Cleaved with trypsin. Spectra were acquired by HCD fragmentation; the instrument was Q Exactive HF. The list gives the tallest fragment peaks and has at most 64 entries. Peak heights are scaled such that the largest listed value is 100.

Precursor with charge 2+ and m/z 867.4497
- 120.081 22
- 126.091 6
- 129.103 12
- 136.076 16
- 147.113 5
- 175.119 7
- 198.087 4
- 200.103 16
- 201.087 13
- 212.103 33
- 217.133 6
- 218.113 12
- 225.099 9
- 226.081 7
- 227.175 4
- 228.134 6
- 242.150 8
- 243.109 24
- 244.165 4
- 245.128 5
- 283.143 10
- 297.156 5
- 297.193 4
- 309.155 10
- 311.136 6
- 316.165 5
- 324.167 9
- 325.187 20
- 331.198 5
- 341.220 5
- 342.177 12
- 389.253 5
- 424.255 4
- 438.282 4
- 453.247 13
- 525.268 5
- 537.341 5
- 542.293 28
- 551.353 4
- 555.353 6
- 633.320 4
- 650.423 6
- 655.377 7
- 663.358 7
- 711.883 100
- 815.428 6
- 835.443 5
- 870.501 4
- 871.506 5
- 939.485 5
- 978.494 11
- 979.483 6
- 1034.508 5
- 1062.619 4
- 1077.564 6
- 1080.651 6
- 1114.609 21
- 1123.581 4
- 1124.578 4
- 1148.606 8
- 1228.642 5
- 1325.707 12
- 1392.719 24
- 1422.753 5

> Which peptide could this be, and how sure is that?
QNVPFAVYSSFSFIK
Confidence in the match: very high, 99%

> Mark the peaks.
mz,ion
243.11,b2+
1392.72,y12+
120.08,immonium F
136.08,immonium Y
342.18,b3+
129.10,y1-H2O+
978.49,y8+
324.17,b3-H2O+
225.10,b2-H2O+
1148.61,y10+
226.08,b2-NH3+
815.43,y7+
1077.56,y9+
389.25,y3-H2O+
316.17,int PFA
147.11,y1+
Likely co-fragmented peptide: LLAGVTIAQGGVLPNIQA/2 at m/z 868.01, with y2+ 218.11, b2+ 227.18, y3+ 331.20, y5+ 542.29, b6+ 555.35, y6+ 655.38